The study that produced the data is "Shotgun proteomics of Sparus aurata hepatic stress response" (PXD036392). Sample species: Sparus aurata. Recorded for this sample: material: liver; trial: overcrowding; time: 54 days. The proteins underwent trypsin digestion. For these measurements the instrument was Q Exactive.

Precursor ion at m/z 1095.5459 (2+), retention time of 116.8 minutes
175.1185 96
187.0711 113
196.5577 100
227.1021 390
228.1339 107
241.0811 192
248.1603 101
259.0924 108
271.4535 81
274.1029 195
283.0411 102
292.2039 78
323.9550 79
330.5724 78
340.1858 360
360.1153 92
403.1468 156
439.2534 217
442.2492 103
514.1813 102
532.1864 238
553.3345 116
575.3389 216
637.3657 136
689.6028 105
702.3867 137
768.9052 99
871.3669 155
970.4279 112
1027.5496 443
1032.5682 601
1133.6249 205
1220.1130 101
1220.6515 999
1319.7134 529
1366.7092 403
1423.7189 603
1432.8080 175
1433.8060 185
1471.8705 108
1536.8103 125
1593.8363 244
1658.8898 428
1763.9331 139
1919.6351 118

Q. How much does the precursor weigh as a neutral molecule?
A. 2189.077 Da [(m/z − 1.00728) × 2].

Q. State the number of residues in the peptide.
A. 20 residues long.

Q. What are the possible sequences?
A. {"SGEEEPEIVSTPNFVVEVTK": "99%"}

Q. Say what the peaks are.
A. 248.16 is y(2) | 575.34 is y(5) | 1032.57 is y(9) | 1133.62 is y(10) | 1220.65 is y(11) | 1319.71 is y(12) | 1432.81 is y(13) | 1658.89 is y(15) | 274.10 is b(3) | 403.15 is b(4) | 532.19 is b(5) | 871.37 is b(8) | 970.43 is b(9) | 514.18 is b(5)-H2O | 187.07 is internal GE | 227.10 is internal EP | 241.08 is internal EE-H2O | 259.09 is internal EE | 340.19 is internal PEI | 439.25 is internal PEIV | 1433.81 is y(13) isotope
Looks chimeric with: GLSGIGLGLGPGGQPIDATQLNR/2 at m/z 1096.10, with 175.12 is y(1) | 702.39 is y(6) | 1027.55 is y(9) | 1366.71 is y(13) | 1423.72 is y(14) | 1536.81 is y(15) | 1593.84 is y(16) | 1763.93 is y(18)